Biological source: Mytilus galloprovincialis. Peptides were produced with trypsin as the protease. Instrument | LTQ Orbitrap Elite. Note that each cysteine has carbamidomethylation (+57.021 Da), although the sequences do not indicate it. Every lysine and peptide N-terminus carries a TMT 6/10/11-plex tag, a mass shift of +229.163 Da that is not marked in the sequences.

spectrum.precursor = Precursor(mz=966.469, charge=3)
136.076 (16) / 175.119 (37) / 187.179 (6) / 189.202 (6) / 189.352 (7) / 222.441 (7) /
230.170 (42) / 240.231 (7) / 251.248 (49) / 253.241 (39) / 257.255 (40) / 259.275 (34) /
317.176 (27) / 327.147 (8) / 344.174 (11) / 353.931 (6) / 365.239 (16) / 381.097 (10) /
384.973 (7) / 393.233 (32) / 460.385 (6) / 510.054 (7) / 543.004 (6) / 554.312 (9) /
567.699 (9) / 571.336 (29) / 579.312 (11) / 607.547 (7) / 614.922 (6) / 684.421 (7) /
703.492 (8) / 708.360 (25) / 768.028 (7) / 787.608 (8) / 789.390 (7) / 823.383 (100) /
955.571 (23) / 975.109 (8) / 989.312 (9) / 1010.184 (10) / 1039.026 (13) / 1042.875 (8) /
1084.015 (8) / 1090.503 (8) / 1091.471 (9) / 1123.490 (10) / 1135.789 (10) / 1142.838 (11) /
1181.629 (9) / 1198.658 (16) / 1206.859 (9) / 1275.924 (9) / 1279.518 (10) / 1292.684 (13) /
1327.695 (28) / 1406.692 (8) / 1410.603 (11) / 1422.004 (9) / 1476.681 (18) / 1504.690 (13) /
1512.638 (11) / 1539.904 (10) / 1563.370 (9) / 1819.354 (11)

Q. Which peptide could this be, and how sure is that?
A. YWEDPSDEYRENEGTLLPLWR
How sure: 0.99

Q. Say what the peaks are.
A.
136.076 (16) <immonium Y> / 175.119 (37) <y1+> / 187.179 (6) <unknown> / 189.202 (6) <unknown> / 189.352 (7) <unknown> / 222.441 (7) <unknown> /
230.170 (42) <whole tag> / 240.231 (7) <unknown> / 251.248 (49) <unknown> / 253.241 (39) <unknown> / 257.255 (40) <unknown> / 259.275 (34) <unknown> /
317.176 (27) <unknown> / 327.147 (8) <unknown> / 344.174 (11) <y2-NH3+> / 353.931 (6) <unknown> / 365.239 (16) <a1+> / 381.097 (10) <unknown> /
384.973 (7) <unknown> / 393.233 (32) <b1+> / 460.385 (6) <unknown> / 510.054 (7) <unknown> / 543.004 (6) <unknown> / 554.312 (9) <y4-NH3+> /
567.699 (9) <unknown> / 571.336 (29) <y4+> / 579.312 (11) <b2+> / 607.547 (7) <unknown> / 614.922 (6) <unknown> / 684.421 (7) <y5+> /
703.492 (8) <unknown> / 708.360 (25) <b3+> / 768.028 (7) <unknown> / 787.608 (8) <unknown> / 789.390 (7) <unknown> / 823.383 (100) <b4+> /
955.571 (23) <y8+> / 975.109 (8) <unknown> / 989.312 (9) <unknown> / 1010.184 (10) <unknown> / 1039.026 (13) <unknown> / 1042.875 (8) <unknown> /
1084.015 (8) <unknown> / 1090.503 (8) <unknown> / 1091.471 (9) <unknown> / 1123.490 (10) <unknown> / 1135.789 (10) <unknown> / 1142.838 (11) <unknown> /
1181.629 (9) <y10-NH3+> / 1198.658 (16) <y10+> / 1206.859 (9) <unknown> / 1275.924 (9) <unknown> / 1279.518 (10) <unknown> / 1292.684 (13) <unknown> /
1327.695 (28) <y11+> / 1406.692 (8) <unknown> / 1410.603 (11) <unknown> / 1422.004 (9) <unknown> / 1476.681 (18) <unknown> / 1504.690 (13) <unknown> /
1512.638 (11) <unknown> / 1539.904 (10) <unknown> / 1563.370 (9) <unknown> / 1819.354 (11) <unknown>

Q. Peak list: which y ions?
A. y1, y4, y5, y8, y10 and y11.

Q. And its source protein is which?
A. Dynein intermediate chain 1, axonemal (MGAL_10B006669, A0A8B6GJK9), residues 300 to 320.

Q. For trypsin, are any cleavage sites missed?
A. The missed-cleavage count is 1, with no cut after R10.